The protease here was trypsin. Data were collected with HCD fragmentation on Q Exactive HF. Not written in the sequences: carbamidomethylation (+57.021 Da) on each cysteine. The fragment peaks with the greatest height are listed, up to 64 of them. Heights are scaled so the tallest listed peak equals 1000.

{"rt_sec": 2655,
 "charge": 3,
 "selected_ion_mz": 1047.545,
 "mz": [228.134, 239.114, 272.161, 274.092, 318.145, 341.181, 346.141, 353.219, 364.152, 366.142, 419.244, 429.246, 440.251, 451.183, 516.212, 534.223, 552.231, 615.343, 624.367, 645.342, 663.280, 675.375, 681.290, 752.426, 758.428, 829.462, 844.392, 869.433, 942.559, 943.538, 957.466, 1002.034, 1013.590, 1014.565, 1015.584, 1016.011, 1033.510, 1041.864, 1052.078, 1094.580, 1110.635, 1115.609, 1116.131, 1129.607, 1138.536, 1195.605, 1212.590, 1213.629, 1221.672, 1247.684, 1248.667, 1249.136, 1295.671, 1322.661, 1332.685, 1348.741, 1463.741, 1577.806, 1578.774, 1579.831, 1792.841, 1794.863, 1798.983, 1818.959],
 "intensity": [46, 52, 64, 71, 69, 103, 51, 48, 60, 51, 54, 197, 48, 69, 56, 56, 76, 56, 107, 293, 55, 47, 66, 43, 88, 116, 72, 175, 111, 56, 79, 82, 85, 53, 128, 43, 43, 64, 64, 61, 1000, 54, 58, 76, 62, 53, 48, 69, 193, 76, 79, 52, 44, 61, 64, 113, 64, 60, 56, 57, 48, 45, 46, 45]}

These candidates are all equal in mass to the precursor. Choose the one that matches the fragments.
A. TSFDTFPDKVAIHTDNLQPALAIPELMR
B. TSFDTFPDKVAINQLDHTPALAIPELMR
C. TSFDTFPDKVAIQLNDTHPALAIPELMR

Answer: C
Totals of matched b and y ions: 16 for A, 19 for B and 21 for C.

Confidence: 99%
Fragment annotation: 228.134 (int LN), 239.114 (int TH), 318.145 (b3-H2O), 341.181 (int PDK), 346.141 (int FDT-H2O), 353.219 (int PALA), 364.152 (int FDT), 419.244 (y3), 440.251 (int PDKV), 451.183 (b4), 534.223 (b5-H2O), 552.231 (b5), 615.343 (y11-H2O²⁺), 645.342 (y5), 681.290 (b6-H2O), 758.428 (y6), 829.462 (y7), 942.559 (y8), 1002.034 (y18²⁺), 1013.590 (y9), 1016.011 (b18²⁺), 1041.864 (parent-NH3³⁺), 1110.635 (y10), 1115.609 (y20²⁺), 1138.536 (b10), 1221.672 (y22²⁺), 1247.684 (y11), 1322.661 (b12), 1348.741 (y12), 1463.741 (y13), 1577.806 (y14), 1792.841 (b16), 1818.959 (y16)